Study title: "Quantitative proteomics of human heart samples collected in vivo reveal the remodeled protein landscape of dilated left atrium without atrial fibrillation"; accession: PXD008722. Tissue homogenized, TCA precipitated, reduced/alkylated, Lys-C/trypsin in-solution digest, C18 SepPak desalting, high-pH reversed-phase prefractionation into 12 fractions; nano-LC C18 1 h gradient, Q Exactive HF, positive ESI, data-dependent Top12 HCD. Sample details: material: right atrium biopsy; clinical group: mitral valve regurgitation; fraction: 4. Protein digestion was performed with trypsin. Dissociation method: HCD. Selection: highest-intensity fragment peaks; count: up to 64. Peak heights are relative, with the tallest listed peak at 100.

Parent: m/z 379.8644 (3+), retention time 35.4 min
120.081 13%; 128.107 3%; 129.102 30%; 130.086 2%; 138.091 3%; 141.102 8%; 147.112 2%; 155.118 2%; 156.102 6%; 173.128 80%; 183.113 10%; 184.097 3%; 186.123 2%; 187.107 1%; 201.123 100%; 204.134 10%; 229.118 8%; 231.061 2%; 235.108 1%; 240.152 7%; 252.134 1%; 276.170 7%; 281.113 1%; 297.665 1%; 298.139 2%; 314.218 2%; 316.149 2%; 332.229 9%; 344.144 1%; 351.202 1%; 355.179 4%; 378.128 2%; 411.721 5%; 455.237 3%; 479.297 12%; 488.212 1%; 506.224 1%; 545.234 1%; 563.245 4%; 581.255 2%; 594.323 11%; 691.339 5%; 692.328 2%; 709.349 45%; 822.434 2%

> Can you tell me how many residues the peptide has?
A total of 10 residues.

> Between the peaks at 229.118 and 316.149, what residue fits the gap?
Between the peaks lies a gap of 87.031, matching serine (S), for which the residue mass is 87.032.

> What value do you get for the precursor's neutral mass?
M = (m/z − 1.00728) × 3 = 1136.571 Da.

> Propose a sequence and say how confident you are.
DLSLDDFKGK
Match probability: 0.99

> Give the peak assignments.
147.112 y1; 204.134 y2; 332.229 y3; 479.297 y4; 240.152 y4 2+; 594.323 y5; 297.665 y5 2+; 709.349 y6; 355.179 y6 2+; 822.434 y7; 411.721 y7 2+; 455.237 y8 2+; 229.118 b2; 316.149 b3; 129.102 y1-H2O; 130.086 y1-NH3; 186.123 y2-H2O; 187.107 y2-NH3; 314.218 y3-H2O; 691.339 y6-H2O; 692.328 y6-NH3; 298.139 b3-H2O; 201.123 a2; 231.061 int(DD); 276.170 int(FK); 344.144 int(LDD); 378.128 int(DDF); 506.224 int(DDFK); 120.081 F immonium

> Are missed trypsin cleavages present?
The enzyme failed to cut after K8, giving a count of 1.

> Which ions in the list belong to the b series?
b2 and b3.

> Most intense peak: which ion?
The signal at m/z 201.123 is annotated a2: the first 2 residues (DL), charge 1+, minus CO.